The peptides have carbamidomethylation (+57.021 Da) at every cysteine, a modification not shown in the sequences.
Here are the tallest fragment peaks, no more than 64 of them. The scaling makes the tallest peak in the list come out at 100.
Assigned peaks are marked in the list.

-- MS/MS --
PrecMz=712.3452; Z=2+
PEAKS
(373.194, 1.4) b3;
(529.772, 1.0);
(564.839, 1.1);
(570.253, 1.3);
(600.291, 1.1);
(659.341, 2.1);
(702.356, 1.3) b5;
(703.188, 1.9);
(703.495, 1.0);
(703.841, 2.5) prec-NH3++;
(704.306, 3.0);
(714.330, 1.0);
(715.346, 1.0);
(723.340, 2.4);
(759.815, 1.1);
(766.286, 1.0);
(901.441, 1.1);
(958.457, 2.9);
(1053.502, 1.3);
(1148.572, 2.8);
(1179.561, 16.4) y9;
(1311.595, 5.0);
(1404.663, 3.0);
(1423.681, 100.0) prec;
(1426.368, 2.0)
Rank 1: LMQDK[hydroxyisobutyryl]EEM[Oxidation]IGK
Confidence in the match: outside chance
Alternative assignments: LMQDKEEM[Oxidation]IGK[hydroxyisobutyryl], outside chance
Precursor neutral mass: 1422.676 Da

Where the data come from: The sample was taken from Mus musculus. Experimental condition: material: kidney. The protease used was trypsin. Instrument used: timsTOF Pro. The peak lists were processed by MaxQuant, which moves fragments of known charge to their 1+ m/z.